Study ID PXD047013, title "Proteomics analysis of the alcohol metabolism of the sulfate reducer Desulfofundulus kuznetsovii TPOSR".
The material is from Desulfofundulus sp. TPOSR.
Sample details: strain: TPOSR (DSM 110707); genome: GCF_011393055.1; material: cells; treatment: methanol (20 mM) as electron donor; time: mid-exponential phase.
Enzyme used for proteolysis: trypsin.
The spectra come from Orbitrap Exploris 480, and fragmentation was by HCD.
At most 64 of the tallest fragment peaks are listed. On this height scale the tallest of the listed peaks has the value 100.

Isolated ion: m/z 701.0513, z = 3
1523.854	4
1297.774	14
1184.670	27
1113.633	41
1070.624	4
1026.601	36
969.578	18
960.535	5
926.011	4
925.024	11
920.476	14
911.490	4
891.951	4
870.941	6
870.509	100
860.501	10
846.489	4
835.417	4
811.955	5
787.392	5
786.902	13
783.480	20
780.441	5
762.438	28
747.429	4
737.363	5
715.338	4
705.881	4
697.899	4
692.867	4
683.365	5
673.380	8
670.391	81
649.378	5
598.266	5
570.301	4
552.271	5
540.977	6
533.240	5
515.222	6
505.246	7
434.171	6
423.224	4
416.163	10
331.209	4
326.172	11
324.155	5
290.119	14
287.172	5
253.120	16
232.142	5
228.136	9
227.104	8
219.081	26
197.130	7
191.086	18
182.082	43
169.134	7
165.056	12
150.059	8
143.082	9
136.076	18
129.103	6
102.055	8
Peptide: VQEGRPIKYLLPEPVEAY
Reliability: 0.99
Runners-up: nothing close
Modifications: none; Formula: C98H153N23O28; Matched intensity: 29%; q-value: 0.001; Measured neutral mass: 2100.132 Da; Order taken from the database: V1-Q2, E3-R5, P6-I7, K8-L10, P12-E13, P14-V15
Interpreted peaks: 102.055: immonium E, 136.076: immonium Y, 182.082: y1, 228.136: b2, 253.120: y2, 324.155: int(PEP), 326.172: int(EPV), 423.224: int(PEPV), 552.271: int(PEPVE), 570.301: b5, 649.378: b11++, 762.438: b13++, 780.441: b7, 860.501: b15++, 925.024: b16++, 960.535: b17++, 1184.670: b10, 1297.774: b11, 1523.854: b13